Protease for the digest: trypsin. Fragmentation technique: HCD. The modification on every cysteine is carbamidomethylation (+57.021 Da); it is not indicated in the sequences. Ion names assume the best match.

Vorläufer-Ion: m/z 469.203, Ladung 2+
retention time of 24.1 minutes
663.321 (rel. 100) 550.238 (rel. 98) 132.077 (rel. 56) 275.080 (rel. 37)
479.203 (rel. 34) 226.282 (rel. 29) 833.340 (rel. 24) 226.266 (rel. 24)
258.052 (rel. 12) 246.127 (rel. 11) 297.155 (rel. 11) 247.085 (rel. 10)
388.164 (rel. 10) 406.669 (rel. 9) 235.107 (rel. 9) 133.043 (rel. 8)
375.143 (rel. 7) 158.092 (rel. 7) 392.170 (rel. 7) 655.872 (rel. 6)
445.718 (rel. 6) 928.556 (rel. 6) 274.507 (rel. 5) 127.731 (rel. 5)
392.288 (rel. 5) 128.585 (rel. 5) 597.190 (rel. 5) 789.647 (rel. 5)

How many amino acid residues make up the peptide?
The peptide has 8 residues.

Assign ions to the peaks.
392.170 (y(3) +CGR); 479.203 (y(4) +S); 550.238 (y(5) +A); 663.321 (y(6) +L); 275.080 (b(2) +NC); 388.164 (b(3) +L); 158.092 (y(1)-NH3); 375.143 (y(3)-NH3); 258.052 (b(2)-NH3); 247.085 (a(2)); 133.043 (immonium C(cam))

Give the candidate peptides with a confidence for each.
1. NCLASCGR (firm, 99%)

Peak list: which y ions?
y3, y4, y5 and y6.

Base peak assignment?
mz=663.321; ion=y(6); description=the last 6 residues (LASCGR), charge 1+

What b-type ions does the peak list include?
b2 and b3.